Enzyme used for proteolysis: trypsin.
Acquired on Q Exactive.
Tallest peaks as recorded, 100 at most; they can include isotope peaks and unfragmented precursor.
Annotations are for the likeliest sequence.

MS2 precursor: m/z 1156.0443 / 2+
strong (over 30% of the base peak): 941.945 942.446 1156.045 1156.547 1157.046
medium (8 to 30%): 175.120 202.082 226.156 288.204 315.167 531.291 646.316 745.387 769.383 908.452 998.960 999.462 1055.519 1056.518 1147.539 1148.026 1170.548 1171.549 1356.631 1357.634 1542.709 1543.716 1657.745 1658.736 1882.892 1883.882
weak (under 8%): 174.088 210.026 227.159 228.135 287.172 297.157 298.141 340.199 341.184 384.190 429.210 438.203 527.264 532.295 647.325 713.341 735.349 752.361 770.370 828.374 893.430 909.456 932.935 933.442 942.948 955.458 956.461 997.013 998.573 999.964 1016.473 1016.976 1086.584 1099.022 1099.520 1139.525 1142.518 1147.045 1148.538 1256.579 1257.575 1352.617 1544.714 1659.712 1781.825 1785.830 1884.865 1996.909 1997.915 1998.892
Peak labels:
a2	174.088
y1	175.120
b2	202.082
int(PK)	226.156
int(PK) 13C	227.159
int(LN)	228.135
a3	287.172
y2	288.204
b3-H2O	297.157
b3-NH3	298.141
b3	315.167
int(NPK)	340.199
int(PKD)	341.184
b4	429.210
int(PKDW)	527.264
y4	531.291
y4 13C	532.295
y5	646.316
y5 13C	647.325
int(PKDWW)	713.341
y6	745.387
b7-NH3	752.361
b7	769.383
int(PKDWWD)	828.374
y13++	893.430
y7	908.452
y7 13C	909.456
y14-H2O++	932.935
y14-H2O++ 13C	933.442
y14++	941.945
y14++ 13C	942.446
y14++ 13C2	942.948
b8	955.458
b8 13C	956.461
y15++	998.960
y15++ 13C	999.462
y15++ 13C2	999.964
y8	1055.519
y8 13C	1056.518
y17++	1099.022
y17++ 13C	1099.520
precursor-H2O++	1147.045
precursor-NH3++	1147.539
precursor++	1156.045
precursor++ 13C	1156.547
precursor++ 13C2	1157.046
y9	1170.548
y9 13C	1171.549
b10	1256.579
y10	1356.631
y10 13C	1357.634
y11	1542.709
y11 13C	1543.716
y11 13C2	1544.714
y12	1657.745
y12 13C	1658.736
y13	1785.830
y14	1882.892
y14 13C	1883.882
y15	1996.909
y15 13C	1997.915
Interpretation: NSLNPKDWWDFYVDNEIR (prob. 99%)
Modified residues: none | Error: +1.5 ppm | Cleavages seen: 16 of 17